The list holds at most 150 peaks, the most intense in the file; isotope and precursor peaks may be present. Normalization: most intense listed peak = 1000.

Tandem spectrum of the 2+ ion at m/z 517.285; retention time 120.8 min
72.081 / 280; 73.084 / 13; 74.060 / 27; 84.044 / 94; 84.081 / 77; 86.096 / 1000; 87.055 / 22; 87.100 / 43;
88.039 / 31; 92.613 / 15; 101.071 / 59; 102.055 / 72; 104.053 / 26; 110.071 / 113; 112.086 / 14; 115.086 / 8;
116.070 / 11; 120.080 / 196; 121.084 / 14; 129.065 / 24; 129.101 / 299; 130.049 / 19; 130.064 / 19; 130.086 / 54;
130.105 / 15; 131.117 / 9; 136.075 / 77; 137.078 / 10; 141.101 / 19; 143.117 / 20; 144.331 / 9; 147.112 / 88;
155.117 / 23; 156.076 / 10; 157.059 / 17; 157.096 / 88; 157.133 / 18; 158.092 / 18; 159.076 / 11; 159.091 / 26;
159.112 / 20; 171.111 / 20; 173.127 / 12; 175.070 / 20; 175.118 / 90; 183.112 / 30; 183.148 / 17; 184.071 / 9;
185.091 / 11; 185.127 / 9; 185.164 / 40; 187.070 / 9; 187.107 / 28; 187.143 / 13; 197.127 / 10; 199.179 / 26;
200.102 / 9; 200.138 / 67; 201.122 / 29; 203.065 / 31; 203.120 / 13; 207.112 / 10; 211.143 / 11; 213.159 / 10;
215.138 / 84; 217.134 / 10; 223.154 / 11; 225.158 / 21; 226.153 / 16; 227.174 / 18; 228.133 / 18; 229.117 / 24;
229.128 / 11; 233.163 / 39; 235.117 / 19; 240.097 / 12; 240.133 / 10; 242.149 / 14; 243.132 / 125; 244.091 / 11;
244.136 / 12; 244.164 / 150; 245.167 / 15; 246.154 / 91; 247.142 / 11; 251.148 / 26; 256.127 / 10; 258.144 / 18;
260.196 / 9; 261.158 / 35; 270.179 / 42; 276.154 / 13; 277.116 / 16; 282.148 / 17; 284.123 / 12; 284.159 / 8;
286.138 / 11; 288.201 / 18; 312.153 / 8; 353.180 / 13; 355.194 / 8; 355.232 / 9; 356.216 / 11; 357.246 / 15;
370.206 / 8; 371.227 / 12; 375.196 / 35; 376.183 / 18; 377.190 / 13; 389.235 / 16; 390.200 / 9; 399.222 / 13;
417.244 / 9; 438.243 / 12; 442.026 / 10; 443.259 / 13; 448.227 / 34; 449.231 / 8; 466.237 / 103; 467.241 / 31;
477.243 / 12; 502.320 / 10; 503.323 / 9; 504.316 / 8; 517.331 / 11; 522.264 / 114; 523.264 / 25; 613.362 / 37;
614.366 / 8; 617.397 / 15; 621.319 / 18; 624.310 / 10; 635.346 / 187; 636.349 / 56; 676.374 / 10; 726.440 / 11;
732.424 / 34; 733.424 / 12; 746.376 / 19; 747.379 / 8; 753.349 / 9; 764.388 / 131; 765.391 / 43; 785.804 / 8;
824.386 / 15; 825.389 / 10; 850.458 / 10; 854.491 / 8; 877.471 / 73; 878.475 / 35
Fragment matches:
m/z 175.118: y1 +R
m/z 246.154: y2 +A
m/z 375.196: y3 +E
m/z 522.264: y4 +F
m/z 635.346: y5 +L
m/z 764.388: y6 +E
m/z 877.471: y7 +L
m/z 157.096: b2 +GV
m/z 270.179: b3 +L
m/z 399.222: b4 +E
m/z 158.092: y1-NH3
m/z 229.128: y2-NH3
m/z 746.376: y6-H2O
m/z 129.101: a2
m/z 371.227: a4
m/z 185.164: internal VL-CO
m/z 213.159: internal VL
m/z 215.138: internal LE-CO
m/z 233.163: internal LF-CO
m/z 243.132: internal LE
m/z 261.158: internal LF
m/z 277.116: internal FE
m/z 356.216: internal LEL
m/z 390.200: internal ELF
m/z 72.081: Imm-V
m/z 84.044: Imm-E-H2O
m/z 86.096: Imm-L/I
m/z 102.055: Imm-E
m/z 112.086: Imm-R-NH3
m/z 120.080: Imm-F
m/z 73.084: Imm-V 13C
m/z 87.100: Imm-L/I 13C
m/z 121.084: Imm-F 13C
m/z 244.136: internal LE 13C
m/z 523.264: y4 13C
m/z 636.349: y5 13C
m/z 747.379: y6-H2O 13C
m/z 765.391: y6 13C
m/z 878.475: y7 13C
Top hit: GVLELFEAR
Match confidence: 99%
Lower-ranked matches: n/a
Theoretical neutral mass: 1032.5604 Da
Share of listed intensity explained: 60%
Bond coverage: 7 of 8
Residues whose order the peaks leave open: G1-V2

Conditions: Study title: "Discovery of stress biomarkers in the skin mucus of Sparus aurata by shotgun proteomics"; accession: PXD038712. Material from Sparus aurata was analysed. Sample details: material: skin mucus; treatment: hypoxia. Digested with trypsin. Recorded on Q Exactive.